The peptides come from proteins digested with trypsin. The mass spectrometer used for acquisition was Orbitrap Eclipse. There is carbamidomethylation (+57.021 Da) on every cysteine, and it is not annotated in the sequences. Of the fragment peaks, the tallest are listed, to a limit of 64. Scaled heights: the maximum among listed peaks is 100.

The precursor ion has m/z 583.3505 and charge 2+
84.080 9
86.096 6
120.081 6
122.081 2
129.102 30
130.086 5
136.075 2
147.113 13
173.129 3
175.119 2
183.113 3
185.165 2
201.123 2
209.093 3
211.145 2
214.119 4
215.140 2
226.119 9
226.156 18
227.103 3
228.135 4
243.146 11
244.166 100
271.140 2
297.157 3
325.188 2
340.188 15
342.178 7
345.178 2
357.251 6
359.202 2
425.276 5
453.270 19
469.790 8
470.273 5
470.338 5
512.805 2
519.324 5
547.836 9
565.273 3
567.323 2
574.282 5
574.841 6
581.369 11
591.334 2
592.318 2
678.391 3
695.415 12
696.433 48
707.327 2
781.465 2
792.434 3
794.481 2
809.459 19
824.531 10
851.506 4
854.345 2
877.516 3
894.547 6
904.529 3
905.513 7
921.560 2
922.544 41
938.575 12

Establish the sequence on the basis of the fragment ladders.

Taking the precursor at m/z 583.3505 with its charge of 2+, we get a neutral mass of 1164.686 Da.

y ladder as read from the C-terminus, with water plus a proton (19.018) as the base:
y1 147.113: +128.095 = K
y2 244.166: +97.053 = P
y3 357.251: +113.085 = L/I
y4 470.338: +113.087 = L/I
y6 696.433: +226.095 = a gap that fits E + P (order open)
y7 824.531: +128.098 = K
y8 938.575: +114.044 = N
From the end of the y ladder to the whole peptide (MH+): 227.12 = a gap that fits A + R, or L/I + N, or Q + V (order open)

b ladder (N-terminus first), start = proton (1.007):
b? 228.135: +227.128 = a gap that fits A + R, or L/I + N, or Q + V (order open)
b? 342.178: +114.043 = N
b? 470.273: +128.095 = K
b? 567.323: +97.050 = P
b? 809.459: +242.136 = a gap that fits E + L/I, or K + N (order open)
b? 922.544: +113.085 = L/I
Step from the last b ion to MH+ less water: 225.14 = a gap that fits K + P (order open)

Between the cleavages of b 567.323 and y 470.338, by the precursor mass: 129.04 = E

These singly charged ions give only part of the sequence: (227.128 Da)NKPELLPK. Leu and Ile weigh the same, so both are written L.

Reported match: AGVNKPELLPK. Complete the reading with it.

AGV weighs 227.127, for the gap of 227.128.
Peptide mass: 1164.687 Da (calculated).

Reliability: high, 99%
Fragment ions: immonium K-NH3 at 84.080, immonium L/I at 86.096, y1-H2O at 129.102, y1-NH3 at 130.086, y1 at 147.113, internal PE-H2O at 209.093, internal LP at 211.145, internal VN at 214.119, y2-H2O at 226.156, internal PE at 227.103, b3 at 228.135, internal NK at 243.146, y2 at 244.166, internal GVN at 271.140, internal PEL at 340.188, b4 at 342.178, y3 at 357.251, internal PELL at 453.270, y8²⁺ at 469.790, b5 at 470.273, y4 at 470.338, y9²⁺ at 519.324, y10²⁺ at 547.836, b6 at 567.323, p-NH3²⁺ at 574.841, y5-H2O at 581.369, y6 at 696.433, a8 at 781.465, b8-NH3 at 792.434, b8 at 809.459, y7 at 824.531, a9 at 894.547, b9-H2O at 904.529, b9-NH3 at 905.513, y8-NH3 at 921.560, b9 at 922.544, y8 at 938.575